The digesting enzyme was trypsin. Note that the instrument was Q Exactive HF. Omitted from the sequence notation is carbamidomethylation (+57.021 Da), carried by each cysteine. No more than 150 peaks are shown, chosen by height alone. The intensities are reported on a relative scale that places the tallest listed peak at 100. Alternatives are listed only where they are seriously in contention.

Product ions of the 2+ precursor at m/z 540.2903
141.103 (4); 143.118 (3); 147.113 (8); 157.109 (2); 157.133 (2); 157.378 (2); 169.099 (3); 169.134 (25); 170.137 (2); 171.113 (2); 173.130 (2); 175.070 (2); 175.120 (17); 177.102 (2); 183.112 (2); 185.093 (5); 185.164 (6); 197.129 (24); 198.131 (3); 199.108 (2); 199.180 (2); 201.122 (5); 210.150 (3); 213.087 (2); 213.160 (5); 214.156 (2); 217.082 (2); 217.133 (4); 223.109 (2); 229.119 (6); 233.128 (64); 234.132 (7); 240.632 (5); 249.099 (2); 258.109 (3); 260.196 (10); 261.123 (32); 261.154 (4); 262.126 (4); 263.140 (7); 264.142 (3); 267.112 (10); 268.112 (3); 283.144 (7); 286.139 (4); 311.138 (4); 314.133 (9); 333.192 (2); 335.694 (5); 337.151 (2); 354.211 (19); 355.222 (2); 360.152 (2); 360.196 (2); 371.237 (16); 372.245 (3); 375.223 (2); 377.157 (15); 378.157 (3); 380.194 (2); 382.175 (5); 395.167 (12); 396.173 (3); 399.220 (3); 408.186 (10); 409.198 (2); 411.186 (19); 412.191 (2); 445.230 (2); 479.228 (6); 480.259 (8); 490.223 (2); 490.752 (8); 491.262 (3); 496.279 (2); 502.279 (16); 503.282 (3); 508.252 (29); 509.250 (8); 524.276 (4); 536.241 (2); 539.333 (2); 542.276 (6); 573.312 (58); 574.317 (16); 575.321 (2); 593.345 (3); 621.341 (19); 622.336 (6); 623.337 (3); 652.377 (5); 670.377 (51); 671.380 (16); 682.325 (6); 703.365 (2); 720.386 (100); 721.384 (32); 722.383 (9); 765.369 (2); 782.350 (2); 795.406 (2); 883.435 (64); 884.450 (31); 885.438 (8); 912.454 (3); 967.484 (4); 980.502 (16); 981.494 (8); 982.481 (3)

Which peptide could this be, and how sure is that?
#1 VPYFAMPVR - very strong

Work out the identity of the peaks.
720.386 is y6, 883.435 is y7, 233.128 is PY-CO internal, 573.312 is y5, 721.384 is y6 M+1, 261.123 is PY internal, 169.134 is a2, 197.129 is b2, 354.211 is y3-NH3, 175.120 is y1, 371.237 is y3, 980.502 is y8, 502.279 is y4, 574.317 is y5 M+1, 722.383 is y6 M+2, 490.752 is y8 2+, 283.144 is YF-CO internal, 234.132 is PY-CO internal M+1, 479.228 is PYFA internal, 382.175 is YFA internal, 262.126 is PY internal M+1, 311.138 is YF internal, 503.282 is y4 M+1, 372.245 is y3 M+1, 198.131 is b2 M+1, 170.137 is a2 M+1, 703.365 is y6-NH3, 360.196 is b3, 575.321 is y5 M+2, 157.109 is y1-H2O
Probably co-isolated: HEQILVLDPPTDLK, charge 3, m/z 539.97; its peaks: 147.113 is y1, 260.196 is y2, 375.223 is y3, 395.167 is b3, 508.252 is b4, 670.377 is y6